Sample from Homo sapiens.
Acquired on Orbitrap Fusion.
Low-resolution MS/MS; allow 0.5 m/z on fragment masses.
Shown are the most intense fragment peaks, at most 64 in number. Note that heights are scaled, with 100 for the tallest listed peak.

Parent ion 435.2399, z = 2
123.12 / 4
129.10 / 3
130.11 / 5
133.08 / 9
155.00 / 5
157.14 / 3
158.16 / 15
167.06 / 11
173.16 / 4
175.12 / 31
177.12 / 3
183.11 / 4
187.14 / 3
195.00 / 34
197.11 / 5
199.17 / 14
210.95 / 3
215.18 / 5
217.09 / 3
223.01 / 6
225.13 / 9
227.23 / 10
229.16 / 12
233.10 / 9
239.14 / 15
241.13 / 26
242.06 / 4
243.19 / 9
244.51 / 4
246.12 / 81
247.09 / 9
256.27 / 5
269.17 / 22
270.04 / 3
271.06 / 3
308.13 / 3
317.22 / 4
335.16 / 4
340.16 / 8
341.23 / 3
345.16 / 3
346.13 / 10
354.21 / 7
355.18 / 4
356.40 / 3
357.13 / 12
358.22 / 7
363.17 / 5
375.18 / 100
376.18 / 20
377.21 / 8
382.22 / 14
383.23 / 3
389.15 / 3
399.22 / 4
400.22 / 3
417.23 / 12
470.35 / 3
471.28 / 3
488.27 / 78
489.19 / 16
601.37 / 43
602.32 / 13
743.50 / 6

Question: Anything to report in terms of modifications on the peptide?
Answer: Yes, the peptide carries acetylation on the N-terminus.

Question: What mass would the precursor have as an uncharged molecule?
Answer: A neutral mass of 868.465 Da follows from (m/z − 1.00728) × 2.

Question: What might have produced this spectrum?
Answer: (+42.01)-ILPEEAR
Assignment confidence: good

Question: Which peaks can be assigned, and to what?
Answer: y1 (175.12); y2 (246.12); y3 (375.18); y5 (601.37); b2 (269.17); y1-H2O (157.14); y1-NH3 (158.16); y2-NH3 (229.16); y3-H2O (357.13); a2 (241.13); y3 isotope (376.18); y5 isotope (602.32)

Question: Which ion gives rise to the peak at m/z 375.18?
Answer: At m/z 375.18: y3, corresponding to the last 3 residues (EAR), charge 1+.

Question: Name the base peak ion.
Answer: m/z: 375.18 | Ion: y3 | Description: the last 3 residues (EAR), charge 1+